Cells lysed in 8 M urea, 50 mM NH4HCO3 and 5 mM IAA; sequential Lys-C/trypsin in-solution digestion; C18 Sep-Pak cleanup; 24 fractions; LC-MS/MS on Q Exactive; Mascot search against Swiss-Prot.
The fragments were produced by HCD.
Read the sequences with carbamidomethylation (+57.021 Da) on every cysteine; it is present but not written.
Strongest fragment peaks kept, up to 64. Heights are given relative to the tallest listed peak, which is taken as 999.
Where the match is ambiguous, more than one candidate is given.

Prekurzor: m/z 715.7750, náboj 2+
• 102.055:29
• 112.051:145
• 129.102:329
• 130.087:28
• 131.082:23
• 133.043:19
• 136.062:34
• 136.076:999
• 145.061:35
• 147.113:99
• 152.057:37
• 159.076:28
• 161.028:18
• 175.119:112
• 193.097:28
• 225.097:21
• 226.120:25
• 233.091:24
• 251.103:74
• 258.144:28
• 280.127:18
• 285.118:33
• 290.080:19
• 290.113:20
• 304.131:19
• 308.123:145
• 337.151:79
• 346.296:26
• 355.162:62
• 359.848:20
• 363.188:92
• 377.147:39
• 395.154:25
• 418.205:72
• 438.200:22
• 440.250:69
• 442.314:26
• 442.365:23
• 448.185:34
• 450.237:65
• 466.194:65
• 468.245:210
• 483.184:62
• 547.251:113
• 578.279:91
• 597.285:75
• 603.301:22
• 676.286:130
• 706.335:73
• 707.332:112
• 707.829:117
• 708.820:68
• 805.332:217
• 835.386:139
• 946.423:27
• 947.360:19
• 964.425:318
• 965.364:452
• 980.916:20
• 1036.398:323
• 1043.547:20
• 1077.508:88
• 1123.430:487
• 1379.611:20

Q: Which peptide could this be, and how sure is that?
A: SGYSACEEENER (prob. 0.99)

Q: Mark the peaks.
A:
mz,ion
102.055,imm. E
131.082,int. SA-CO
133.043,imm. C(cam)
136.076,imm. Y
145.061,b2
159.076,int. SA
175.119,y1
233.091,int. YS-H2O
251.103,int. YS
280.127,a3
290.080,int. CE
290.113,b3-H2O
308.123,b3
377.147,b4-H2O
395.154,b4
418.205,y3
438.200,a5
448.185,b5-H2O
466.194,b5
483.184,y7^2+
547.251,y4
676.286,y5
805.332,y6
947.360,y7-H2O
965.364,y7
1036.398,y8
1123.430,y9

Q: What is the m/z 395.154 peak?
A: The peak at m/z 395.154 belongs to b4, i.e. the first 4 residues (SGYS), charge 1+.

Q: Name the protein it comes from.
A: BET1 homolog (BET1, O15155), residues 23 to 34.

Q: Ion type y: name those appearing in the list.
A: y1, y3, y4, y5, y6, y7, y8 and y9.